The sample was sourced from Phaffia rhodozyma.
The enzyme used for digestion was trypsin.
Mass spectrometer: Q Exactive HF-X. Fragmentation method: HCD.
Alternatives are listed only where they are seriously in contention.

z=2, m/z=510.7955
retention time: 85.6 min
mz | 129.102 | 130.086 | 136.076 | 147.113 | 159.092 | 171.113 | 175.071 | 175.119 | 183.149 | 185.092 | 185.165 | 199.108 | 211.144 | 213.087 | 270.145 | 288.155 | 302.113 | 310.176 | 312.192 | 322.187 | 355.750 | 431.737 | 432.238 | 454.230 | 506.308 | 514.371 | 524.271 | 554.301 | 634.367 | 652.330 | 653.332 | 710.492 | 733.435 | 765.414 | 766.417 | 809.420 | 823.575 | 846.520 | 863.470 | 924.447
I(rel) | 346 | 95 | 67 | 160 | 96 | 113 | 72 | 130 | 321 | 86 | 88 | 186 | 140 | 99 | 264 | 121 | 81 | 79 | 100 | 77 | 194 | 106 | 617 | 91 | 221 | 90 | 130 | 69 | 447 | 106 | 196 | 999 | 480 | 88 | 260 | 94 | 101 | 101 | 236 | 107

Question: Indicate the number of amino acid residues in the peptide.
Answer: 9 amino acid residues.

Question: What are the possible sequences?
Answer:
1) SSIVQALFR 0.99

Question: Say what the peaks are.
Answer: 733.435 -> y6, 634.367 -> y5, 270.145 -> b3-H2O, 506.308 -> y4, 175.119 -> y1, 288.155 -> b3, 846.520 -> y7, 322.187 -> y2, 175.071 -> b2
Likely co-fragmented peptide: TPIPVILLR/2 at m/z 511.34, with 199.108 -> b2, 312.192 -> b3, 514.371 -> y4, 710.492 -> y6, 823.575 -> y7